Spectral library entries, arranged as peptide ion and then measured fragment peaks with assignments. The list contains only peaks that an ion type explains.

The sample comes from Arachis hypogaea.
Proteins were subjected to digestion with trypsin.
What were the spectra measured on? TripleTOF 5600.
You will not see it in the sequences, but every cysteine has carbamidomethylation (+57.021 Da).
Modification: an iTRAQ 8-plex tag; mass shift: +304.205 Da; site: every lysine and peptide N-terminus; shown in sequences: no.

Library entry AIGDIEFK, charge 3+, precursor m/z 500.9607
305.207 = 29 (cleaved tag)
376.245 = 100 (b1)
451.321 = 55 (y1)
489.335 = 16 (b2)
546.353 = 36 (b3)
598.383 = 40 (y2)
661.390 = 42 (b4)
746.463 = 14 (a5)
774.477 = 14 (b5)
903.480 = 16 (b6)
Estimated probability: 99%

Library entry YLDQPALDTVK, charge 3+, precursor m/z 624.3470
136.077 = 39 (immonium Y)
141.103 = 25 (internal-PA-CO)
169.098 = 22 (internal-PA)
173.129 = 6 (internal-TV-CO)
201.126 = 9 (internal-TV)
217.082 = 6 (internal-DT)
229.119 = 16 (internal-LD)
244.092 = 9 (internal-DQ)
282.182 = 6 (internal-PAL)
305.211 = 24 (cleaved tag)
397.210 = 11 (internal-PALD)
440.279 = 24 (y5^2)
451.316 = 82 (y1)
468.274 = 100 (b1)
550.385 = 22 (y2)
553.368 = 7 (a2)
581.356 = 37 (b2)
651.434 = 21 (y3)
696.385 = 76 (b3)
766.468 = 21 (y4)
796.452 = 11 (a4)
824.439 = 93 (b4)
879.532 = 8 (y5)
992.529 = 21 (b6)
1047.630 = 8 (y7)
Estimated probability: 99%